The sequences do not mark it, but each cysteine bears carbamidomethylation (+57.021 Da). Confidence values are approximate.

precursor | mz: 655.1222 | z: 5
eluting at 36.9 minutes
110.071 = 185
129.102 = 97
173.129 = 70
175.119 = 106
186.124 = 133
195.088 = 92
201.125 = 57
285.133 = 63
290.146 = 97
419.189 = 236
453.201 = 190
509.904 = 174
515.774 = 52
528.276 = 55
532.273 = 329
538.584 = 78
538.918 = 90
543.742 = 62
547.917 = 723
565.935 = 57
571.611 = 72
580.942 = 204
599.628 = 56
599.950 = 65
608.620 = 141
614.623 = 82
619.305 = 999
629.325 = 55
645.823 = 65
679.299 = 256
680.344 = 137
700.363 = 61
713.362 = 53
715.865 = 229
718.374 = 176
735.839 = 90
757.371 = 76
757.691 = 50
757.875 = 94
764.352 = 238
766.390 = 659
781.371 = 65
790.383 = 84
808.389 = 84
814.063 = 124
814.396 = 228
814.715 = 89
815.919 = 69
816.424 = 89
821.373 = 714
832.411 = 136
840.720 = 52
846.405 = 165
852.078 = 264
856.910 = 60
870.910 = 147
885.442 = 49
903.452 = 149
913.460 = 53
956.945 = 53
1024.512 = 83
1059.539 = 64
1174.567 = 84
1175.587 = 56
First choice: HGGPADEERHVGDLGNVTAGKDGVANVSIEDR (99%)
Calculated mass: 3270.5614 Da; Mass error: +4.0 ppm; Share of listed intensity explained: 81%; Bonds covered: 19 of 31; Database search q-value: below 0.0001; Protein match: Superoxide dismutase [Cu-Zn] (Sod1, P08228); Protein positions: 72-103; Species: Mus musculus; Measured neutral mass: 3270.575 Da
Peak assignments:
mz,ion
175.119,y1
290.146,y2
419.189,y3
532.273,y4
619.305,y5
718.374,y6
832.411,y7
903.452,y8
1059.539,y10
1174.567,y11
680.344,y13++
715.865,y14++
766.390,y15++
815.919,y16++
195.088,b2
543.742,b10++
679.299,b13++
453.201,b13+++
735.839,b14++
764.352,b15++
509.904,b15+++
821.373,b16++
547.917,b16+++
870.910,b17++
580.942,b17+++
614.623,b18+++
956.945,b19++
790.383,b24+++
814.063,b25+++
852.078,b26+++
700.363,y6-H2O
885.442,y8-H2O
757.875,y15-NH3++
173.129,internal VT-CO
186.124,internal GK
201.125,internal VT
110.071,H immonium
814.396,b25+++ isotope
816.424,y16++ isotope

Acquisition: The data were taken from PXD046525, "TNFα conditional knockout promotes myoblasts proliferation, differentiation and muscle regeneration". Biological source: Mus musculus. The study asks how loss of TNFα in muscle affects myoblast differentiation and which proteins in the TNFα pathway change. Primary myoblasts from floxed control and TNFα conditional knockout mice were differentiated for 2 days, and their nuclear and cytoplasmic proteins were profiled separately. Experimental condition: material: primary myoblasts; genotype: floxed control (Tnf flox); time: 2 days differentiation; extract: cytoplasmic protein fraction. Protease: trypsin. The instrument was Orbitrap Exploris 480, and the fragmentation method was HCD.